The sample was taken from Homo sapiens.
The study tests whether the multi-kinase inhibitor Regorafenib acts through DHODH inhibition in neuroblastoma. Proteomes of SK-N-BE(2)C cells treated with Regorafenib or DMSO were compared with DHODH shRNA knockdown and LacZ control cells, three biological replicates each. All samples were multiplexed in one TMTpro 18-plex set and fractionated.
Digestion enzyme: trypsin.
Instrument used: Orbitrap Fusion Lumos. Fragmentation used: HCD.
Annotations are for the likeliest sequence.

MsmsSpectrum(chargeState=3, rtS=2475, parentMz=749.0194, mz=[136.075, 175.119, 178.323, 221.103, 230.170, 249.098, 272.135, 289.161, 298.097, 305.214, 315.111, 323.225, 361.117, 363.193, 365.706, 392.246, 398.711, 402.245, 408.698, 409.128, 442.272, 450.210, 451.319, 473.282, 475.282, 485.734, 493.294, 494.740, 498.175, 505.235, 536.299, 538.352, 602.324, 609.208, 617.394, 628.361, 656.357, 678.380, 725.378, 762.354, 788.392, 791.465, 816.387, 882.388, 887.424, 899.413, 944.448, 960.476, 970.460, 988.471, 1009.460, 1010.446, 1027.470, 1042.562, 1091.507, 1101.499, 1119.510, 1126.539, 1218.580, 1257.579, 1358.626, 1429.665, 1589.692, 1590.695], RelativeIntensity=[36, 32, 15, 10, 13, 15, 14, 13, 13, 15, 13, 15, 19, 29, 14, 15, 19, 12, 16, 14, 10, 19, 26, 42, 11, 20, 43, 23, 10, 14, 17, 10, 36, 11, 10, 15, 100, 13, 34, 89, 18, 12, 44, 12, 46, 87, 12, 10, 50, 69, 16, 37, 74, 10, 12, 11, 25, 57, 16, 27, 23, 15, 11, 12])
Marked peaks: y1 +R = 175.12, y2 +N = 289.16, y3 +L = 402.25, y4 +A = 473.28, y5 +E = 602.32, y6 +C[+57.0215] = 762.35, y7 +H = 899.41, y7 2+ = 450.21, y8 +Q = 1027.47, y9 +V = 1126.54, y10 +M = 1257.58, y11 +T = 1358.63, y12 +A = 1429.67, y13 +C[+57.0215] = 1589.69, b1 +[+304.2071]-S = 392.25, b2 +T = 493.29, b3 +Y = 656.36, b4 +C[+57.0215] = 816.39, b5 +A = 887.42, b6 +T = 988.47, b7 +M = 1119.51, b8 +V = 1218.58, y2-NH3 = 272.14, y7-NH3 = 882.39, y8-H2O = 1009.46, y8-NH3 = 1010.45, y8-H2O 2+ = 505.24, b2-H2O = 475.28, b6-H2O = 970.46, b7-H2O = 1101.50, a3 = 628.36, a4 = 788.39, a6 = 960.48, int HC[+57.0215] = 298.10, int C[+57.0215]EA = 361.12, int HC[+57.0215]EA = 498.18, Y immonium = 136.08, intact tag = 305.21, y13 13C = 1590.70
Possible identities:
1. [+304.2071]-STYC[+57.0215]ATMVQHC[+57.0215]EALNR, 99%
Monoisotopic mass: 2244.0410 Da; Precursor error: -2.1 ppm; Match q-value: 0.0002; Measured neutral mass: 2244.036 Da